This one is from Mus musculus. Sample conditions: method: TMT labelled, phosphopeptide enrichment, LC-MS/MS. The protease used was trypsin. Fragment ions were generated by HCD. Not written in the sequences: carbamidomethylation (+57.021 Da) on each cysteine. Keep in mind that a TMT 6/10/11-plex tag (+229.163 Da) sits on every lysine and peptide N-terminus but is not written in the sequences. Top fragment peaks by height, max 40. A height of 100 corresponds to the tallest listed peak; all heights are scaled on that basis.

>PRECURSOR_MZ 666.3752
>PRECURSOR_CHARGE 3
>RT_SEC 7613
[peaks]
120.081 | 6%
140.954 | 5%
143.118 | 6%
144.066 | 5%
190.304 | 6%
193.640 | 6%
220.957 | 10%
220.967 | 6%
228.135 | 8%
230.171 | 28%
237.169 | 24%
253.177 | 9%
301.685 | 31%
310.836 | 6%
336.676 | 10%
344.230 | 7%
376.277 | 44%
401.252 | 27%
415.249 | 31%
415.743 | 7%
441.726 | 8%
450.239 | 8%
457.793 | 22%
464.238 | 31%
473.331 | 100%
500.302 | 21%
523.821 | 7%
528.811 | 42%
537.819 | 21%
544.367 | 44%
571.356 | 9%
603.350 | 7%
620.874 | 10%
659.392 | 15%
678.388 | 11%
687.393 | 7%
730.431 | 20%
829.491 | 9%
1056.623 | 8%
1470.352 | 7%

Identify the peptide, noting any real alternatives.
RFS(ph)LNLGGIADAPK
Estimated confidence: 99%
Runners-up: none

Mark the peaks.
473.331 -> y2 | 376.277 -> y1 | 544.367 -> y3 | 528.811 -> b8-H3PO4^2 | 415.249 -> b5-H3PO4^2 | 464.238 -> b5^2 | 301.685 -> b3-H3PO4^2 | 230.171 -> tag ion | 237.169 -> y2^2 | 500.302 -> b7-H3PO4^2 | 730.431 -> y5 | 659.392 -> y4 | 678.388 -> b11-H3PO4^2 | 620.874 -> b10-H3PO4^2 | 829.491 -> b5-H3PO4 | 228.135 -> internal-LN | 1056.623 -> b8-H3PO4 | 193.640 -> b1^2 | 120.081 -> immonium F

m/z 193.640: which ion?
m/z 193.640 is due to b1^2, that is, the first residue (R), charge 2+.